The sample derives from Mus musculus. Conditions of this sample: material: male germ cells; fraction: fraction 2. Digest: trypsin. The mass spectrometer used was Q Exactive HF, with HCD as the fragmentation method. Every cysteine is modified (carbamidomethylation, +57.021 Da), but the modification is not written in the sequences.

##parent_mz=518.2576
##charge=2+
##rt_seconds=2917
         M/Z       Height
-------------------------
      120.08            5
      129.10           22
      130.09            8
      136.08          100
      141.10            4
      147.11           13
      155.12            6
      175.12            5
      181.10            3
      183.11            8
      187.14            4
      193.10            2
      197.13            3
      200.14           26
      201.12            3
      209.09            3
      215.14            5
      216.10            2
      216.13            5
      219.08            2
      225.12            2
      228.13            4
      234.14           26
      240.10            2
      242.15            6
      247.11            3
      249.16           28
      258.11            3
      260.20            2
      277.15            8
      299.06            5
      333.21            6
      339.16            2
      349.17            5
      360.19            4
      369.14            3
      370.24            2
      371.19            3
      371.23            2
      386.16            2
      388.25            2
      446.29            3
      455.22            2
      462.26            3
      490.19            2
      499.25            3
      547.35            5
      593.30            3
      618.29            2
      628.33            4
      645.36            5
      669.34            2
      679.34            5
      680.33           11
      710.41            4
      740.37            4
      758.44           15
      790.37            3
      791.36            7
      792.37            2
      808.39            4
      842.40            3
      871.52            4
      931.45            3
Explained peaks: 147.11 (y1), 234.14 (y2), 349.17 (y3), 462.26 (y4), 593.30 (y5), 680.33 (y6), 808.39 (y7), 228.13 (b2), 129.10 (y1-18), 130.09 (y1-17), 216.13 (y2-18), 790.37 (y7-18), 791.36 (y7-17), 339.16 (b3-17), 669.34 (b6-18), 200.14 (a2)
Candidate: NLQSMLDSK - 99%
Precursor error: -5.8 ppm | Share of listed intensity explained: 32% | From protein: LEK1 (Cenpf, Q155P7)